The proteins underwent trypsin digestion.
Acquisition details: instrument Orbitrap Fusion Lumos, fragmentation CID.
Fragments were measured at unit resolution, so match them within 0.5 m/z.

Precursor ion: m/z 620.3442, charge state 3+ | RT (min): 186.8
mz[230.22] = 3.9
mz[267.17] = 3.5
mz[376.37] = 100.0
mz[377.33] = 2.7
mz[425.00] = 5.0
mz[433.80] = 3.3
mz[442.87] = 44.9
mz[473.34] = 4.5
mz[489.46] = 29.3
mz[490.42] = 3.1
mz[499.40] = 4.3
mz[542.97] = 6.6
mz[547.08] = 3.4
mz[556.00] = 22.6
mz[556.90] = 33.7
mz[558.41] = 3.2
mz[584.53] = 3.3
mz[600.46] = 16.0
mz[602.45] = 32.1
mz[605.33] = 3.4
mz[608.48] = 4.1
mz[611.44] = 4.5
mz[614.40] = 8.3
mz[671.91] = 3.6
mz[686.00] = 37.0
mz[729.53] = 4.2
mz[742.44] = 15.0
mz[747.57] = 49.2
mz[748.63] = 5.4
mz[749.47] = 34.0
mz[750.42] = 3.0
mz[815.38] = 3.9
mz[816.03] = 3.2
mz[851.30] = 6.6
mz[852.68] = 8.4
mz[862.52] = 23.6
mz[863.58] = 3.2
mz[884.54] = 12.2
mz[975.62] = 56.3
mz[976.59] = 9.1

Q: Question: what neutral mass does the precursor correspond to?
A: Mass (neutral) 1858.011 Da, computed as (m/z − 1.00728) × 3.

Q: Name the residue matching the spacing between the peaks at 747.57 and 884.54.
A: The gap comes to 136.97. The residue that fits is histidine (H), residue mass 137.06.

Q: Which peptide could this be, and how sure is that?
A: [+229.1629]-C[+57.0215]LMDLLHEELK[+229.1629] (0.99)

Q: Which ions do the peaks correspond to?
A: 376.37 y1, 975.62 b6, 747.57 y4, 442.87 y5²⁺, 686.00 b9²⁺, 749.47 b4, 556.90 b7²⁺, 489.46 y2, 862.52 b5, 556.00 y7²⁺, 600.46 y3-H2O, 742.44 b10²⁺, 884.54 y5, 976.59 b6 13C, 614.40 parent-H2O³⁺, 748.63 y4 13C, 499.40 y6²⁺, 729.53 y4-H2O, 547.08 y7-H2O²⁺, 433.80 y5-H2O²⁺, 863.58 b5 13C, 750.42 b4 13C, 377.33 y1 13C

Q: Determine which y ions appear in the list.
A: y1, y2, y4, y5, y6 and y7.

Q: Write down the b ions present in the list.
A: b4, b5, b6, b7, b9 and b10.

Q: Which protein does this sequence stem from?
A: Ubiquitin carboxyl-terminal hydrolase 33 (USP33, Q8TEY7), residues 278 to 288.

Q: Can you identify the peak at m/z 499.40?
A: Ion y6²⁺ is the peak at m/z 499.40: the last 6 residues (LHEELK), charge 2+.